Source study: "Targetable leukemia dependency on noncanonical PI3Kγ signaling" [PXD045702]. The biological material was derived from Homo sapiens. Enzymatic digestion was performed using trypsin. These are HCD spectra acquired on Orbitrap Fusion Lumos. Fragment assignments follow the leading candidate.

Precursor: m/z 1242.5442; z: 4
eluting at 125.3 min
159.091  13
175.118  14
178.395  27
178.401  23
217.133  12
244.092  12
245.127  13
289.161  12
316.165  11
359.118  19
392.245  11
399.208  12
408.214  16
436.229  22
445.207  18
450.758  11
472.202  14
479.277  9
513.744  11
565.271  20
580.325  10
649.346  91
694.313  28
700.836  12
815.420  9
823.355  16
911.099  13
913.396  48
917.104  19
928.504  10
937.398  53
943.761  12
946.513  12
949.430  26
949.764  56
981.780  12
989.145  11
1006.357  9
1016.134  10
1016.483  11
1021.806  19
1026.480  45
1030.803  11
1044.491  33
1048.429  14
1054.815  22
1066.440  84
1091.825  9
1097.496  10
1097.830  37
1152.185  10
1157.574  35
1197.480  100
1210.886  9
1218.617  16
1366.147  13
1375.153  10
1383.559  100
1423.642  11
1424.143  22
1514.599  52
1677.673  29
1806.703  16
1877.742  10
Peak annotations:
175.118 → y_1
289.161 → y_2
436.229 → y_3
565.271 → y_4
694.313 → y_5
823.355 → y_6
937.398 → y_7
1066.440 → y_8
1197.480 → y_9
1383.559 → y_10
1514.599 → y_11
1677.673 → y_12
1806.703 → y_13
1877.742 → y_14
392.245 → b_1
479.277 → b_2
580.325 → b_3
1044.491 → b_7
1157.574 → b_8
1423.642 → b_23^2+
949.430 → b_23^3+
981.780 → b_24^3+
1030.803 → b_25^3+
1097.496 → b_27^3+
1048.429 → y_8-H2O
649.346 → b_4-H3PO4
913.396 → b_6-H2O
946.513 → b_7-H3PO4
1026.480 → b_7-H2O
217.133 → internal-PF-CO
244.092 → internal-NE
245.127 → internal-PF
316.165 → internal-PFA
359.118 → internal-NED
445.207 → internal-PFAE
472.202 → internal-INED
159.091 → imm W
949.764 → b_23^3+ iso1
1097.830 → b_27^3+ iso1
1424.143 → b_23^2+ iso1
Putative peptide: [TMTpro]-SSTS[Phospho]PSIINEDVIINGHSHEDDNPFAEYMWMENEEEFNR
P(correct): 0.98
PTMs: a TMTpro tag on the N-terminus and phosphorylation on S4
Calculated monoisotopic mass: 4966.1336 Da
Mass error: +2.8 ppm
Taxon: Homo sapiens
Order not shown by the fragments: S4-I7, N9-N23